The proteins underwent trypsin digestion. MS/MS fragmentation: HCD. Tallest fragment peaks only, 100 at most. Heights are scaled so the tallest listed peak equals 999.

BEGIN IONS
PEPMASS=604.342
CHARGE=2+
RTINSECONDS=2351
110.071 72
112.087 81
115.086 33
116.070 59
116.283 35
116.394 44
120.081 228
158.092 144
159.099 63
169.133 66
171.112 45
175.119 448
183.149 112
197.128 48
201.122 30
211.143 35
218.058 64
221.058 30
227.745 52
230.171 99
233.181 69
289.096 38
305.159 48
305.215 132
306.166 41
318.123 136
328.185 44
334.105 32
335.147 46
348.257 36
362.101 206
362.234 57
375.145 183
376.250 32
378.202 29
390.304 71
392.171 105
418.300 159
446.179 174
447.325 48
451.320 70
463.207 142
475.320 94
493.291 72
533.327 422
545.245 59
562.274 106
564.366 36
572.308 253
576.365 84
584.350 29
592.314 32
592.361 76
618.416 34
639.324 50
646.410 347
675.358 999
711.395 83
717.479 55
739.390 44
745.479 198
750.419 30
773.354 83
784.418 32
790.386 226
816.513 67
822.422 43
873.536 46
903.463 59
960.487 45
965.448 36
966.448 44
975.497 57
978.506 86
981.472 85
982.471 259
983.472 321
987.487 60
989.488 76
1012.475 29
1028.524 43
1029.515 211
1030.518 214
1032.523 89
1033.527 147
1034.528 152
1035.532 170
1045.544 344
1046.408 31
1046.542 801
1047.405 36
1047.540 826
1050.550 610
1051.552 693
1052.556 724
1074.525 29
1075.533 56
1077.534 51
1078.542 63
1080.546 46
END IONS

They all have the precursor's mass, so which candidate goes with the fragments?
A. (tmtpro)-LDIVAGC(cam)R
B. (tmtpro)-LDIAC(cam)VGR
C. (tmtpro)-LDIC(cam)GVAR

The answer is A.

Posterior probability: 99%
Fragment matches: y1 (175.119); y2 (335.147); y3 (392.171); y4 (463.207); y5 (562.274); y6 (675.358); y7 (790.386); b1 (418.300); b2 (533.327); b3 (646.410); b4 (745.479); b5 (816.513); b6 (873.536); y1-NH3 (158.092); y2-NH3 (318.123); y3-NH3 (375.145); y4-NH3 (446.179); y5-NH3 (545.245); y7-NH3 (773.354); a1 (390.304); a3 (618.416); a4 (717.479); int AGC(cam) (289.096); int DIV (328.185); imm(R-NH3) (112.087); cleaved tag (305.215)